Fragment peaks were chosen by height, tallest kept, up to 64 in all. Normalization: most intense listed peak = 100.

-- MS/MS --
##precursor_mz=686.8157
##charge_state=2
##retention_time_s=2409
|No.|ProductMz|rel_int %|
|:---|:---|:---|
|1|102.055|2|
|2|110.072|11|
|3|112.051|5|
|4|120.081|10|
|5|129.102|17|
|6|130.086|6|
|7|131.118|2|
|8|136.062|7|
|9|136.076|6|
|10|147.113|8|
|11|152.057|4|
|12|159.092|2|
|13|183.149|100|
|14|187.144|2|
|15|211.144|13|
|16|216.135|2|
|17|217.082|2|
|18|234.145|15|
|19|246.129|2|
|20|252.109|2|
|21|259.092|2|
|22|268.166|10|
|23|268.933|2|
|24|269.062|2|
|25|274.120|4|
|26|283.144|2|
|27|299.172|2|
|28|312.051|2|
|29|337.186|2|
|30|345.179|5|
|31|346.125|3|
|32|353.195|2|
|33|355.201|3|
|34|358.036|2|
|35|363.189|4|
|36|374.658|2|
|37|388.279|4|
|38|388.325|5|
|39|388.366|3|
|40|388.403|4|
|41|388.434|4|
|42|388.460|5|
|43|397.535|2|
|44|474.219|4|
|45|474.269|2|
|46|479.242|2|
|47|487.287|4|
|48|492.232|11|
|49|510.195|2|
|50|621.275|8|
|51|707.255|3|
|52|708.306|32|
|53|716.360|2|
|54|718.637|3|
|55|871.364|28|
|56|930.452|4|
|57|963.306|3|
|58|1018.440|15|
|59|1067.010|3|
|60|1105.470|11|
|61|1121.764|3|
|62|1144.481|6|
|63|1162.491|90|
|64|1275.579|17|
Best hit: PIGSFYSEEESK 0.99
Modifications: none
Precursor error: -1.9 ppm
Backbone bonds with an ion: 11 of 11
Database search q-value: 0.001
Neutral mass: 1371.617 Da
Fragment matches: {"102.06": "Imm-E", "120.08": "Imm-F", "129.10": "y1-H2O", "130.09": "y1-NH3", "136.08": "Imm-Y", "147.11": "y1", "183.15": "a2", "211.14": "b2", "216.14": "y2-H2O", "217.08": "int(SE)", "234.15": "y2", "259.09": "int(EE)", "268.17": "b3", "337.19": "b4-H2O", "345.18": "y3-H2O", "346.13": "int(SEE)", "355.20": "b4", "363.19": "y3", "474.22": "y4-H2O", "492.23": "y4", "621.28": "y5", "708.31": "y6", "871.36": "y7", "1018.44": "y8", "1105.47": "y9", "1144.48": "y10-H2O", "1162.49": "y10", "1275.58": "y11"}

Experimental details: Sample conditions: organism: Treponema phagedenis; material: cell pellet. Cleaved with trypsin. Instrument of acquisition: Q Exactive.